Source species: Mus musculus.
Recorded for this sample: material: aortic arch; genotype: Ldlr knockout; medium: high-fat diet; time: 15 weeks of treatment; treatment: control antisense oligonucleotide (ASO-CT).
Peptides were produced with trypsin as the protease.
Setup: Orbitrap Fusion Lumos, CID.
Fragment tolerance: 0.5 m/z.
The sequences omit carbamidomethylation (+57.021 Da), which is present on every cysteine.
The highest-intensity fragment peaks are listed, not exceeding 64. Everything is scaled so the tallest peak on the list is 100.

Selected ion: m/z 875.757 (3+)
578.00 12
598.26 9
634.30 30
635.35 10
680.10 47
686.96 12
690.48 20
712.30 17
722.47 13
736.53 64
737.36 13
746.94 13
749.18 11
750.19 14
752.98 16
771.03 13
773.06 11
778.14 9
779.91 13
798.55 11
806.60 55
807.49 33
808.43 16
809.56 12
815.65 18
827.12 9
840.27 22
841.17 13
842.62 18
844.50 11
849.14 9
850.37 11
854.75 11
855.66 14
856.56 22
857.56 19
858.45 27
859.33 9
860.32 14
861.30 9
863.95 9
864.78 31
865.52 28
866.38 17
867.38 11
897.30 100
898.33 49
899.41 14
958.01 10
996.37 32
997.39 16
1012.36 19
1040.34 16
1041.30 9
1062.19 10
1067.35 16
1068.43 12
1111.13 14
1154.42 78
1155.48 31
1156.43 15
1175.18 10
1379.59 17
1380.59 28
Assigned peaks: y7+ = 897.30 | y10+ = 1154.42 | b12++ = 736.53 | b14-H2O++ = 806.60 | y7+ isotope = 898.33 | b11++ = 680.10 | y8+ = 996.37 | b15++ = 864.78 | y10+ isotope = 1155.48 | y11++ = 634.30 | y6+ = 840.27 | y5+ = 712.30 | y9+ = 1067.35 | y8+ isotope = 997.39 | y19++ = 1111.13 | y6+ isotope = 841.17 | b13-H2O++ = 771.03 | b13++ = 779.91 | y9+ isotope = 1068.43 | y20++ = 1175.18
Leading candidate: YIQVVYLHNNNISAVGQN[+0.9840]DFCR (more likely than not) or YIQVVYLHNNNISAVGQ[+0.9840]NDFCR (less likely)
Localization is not certain.
Organism: Mus musculus